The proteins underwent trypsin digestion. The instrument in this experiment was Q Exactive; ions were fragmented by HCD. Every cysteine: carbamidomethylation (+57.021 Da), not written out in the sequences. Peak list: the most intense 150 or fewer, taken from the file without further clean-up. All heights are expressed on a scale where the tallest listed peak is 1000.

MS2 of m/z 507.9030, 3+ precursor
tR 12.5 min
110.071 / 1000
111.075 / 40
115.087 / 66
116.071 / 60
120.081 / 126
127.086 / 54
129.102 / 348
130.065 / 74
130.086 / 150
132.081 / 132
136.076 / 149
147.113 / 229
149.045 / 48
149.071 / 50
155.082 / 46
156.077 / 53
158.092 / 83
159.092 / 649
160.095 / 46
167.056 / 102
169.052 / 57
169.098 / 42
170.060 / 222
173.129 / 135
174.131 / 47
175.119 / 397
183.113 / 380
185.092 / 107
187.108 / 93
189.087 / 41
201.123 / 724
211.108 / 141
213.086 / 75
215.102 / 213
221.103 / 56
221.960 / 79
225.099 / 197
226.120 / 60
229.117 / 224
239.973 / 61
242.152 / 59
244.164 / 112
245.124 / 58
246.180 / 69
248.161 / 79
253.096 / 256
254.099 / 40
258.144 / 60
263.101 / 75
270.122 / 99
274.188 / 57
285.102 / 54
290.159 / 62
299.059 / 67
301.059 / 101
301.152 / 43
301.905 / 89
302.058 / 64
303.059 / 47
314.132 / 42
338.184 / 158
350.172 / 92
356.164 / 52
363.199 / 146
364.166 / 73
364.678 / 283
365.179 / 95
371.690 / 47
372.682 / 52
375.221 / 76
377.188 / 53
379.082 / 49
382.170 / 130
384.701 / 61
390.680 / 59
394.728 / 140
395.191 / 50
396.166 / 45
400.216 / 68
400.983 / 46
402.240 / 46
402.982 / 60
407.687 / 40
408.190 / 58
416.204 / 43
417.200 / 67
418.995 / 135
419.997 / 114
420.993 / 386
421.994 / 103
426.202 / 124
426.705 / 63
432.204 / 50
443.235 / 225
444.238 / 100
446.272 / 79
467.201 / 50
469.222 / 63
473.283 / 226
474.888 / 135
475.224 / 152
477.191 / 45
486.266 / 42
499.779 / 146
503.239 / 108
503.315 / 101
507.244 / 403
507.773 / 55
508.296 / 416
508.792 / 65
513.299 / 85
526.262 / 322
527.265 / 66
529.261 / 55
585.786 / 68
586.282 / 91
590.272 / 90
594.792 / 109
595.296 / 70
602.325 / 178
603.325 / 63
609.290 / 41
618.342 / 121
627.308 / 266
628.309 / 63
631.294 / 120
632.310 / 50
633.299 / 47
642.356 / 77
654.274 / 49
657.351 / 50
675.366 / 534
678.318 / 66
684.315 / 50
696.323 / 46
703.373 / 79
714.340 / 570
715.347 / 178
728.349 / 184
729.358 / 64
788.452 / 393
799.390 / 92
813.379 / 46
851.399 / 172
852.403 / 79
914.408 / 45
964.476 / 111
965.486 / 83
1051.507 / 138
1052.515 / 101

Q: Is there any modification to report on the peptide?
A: Yes, it carries oxidation on M2.

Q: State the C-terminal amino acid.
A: Arginine, R.

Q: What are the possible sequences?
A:
1. WM[Oxidation]HSLHSTYTSR (prob. 99%)

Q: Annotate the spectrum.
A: immonium H = 110.071 | immonium H M+1 = 111.075 | immonium Y = 136.076 | y1-NH3+ = 158.092 | immonium W = 159.092 | immonium W M+1 = 160.095 | y1+ = 175.119 | y2-NH3+ = 245.124 | b2-CH4SO+ = 270.122 | int HSL = 338.184 | y3+ = 363.199 | y7-H2O++ = 417.200 | y7++ = 426.202 | y7++ M+1 = 426.705 | y4+ = 526.262 | y4+ M+1 = 527.265 | y10-H2O++ = 585.786 | y10-NH3++ = 586.282 | y10++ = 594.792 | y10++ M+1 = 595.296 | y5-H2O+ = 609.290 | y5+ = 627.308 | y5+ M+1 = 628.309 | y6-H2O+ = 696.323 | y6+ = 714.340 | y6+ M+1 = 715.347 | y7+ = 851.399 | y7+ M+1 = 852.403 | y8+ = 964.476 | y8+ M+1 = 965.486 | y9+ = 1051.507 | y9+ M+1 = 1052.515

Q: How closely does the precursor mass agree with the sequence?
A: The m/z calculates to 507.9016, so the error is +2.7 ppm.

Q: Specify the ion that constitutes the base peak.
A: The ion at m/z 110.071 is immonium H, corresponding to the immonium ion of histidine.

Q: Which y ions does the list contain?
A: y1, y3, y4, y5, y6, y7, y8, y9 and y10.

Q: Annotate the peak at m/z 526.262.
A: mz=526.262; ion=y4+; description=the last 4 residues (YTSR), charge 1+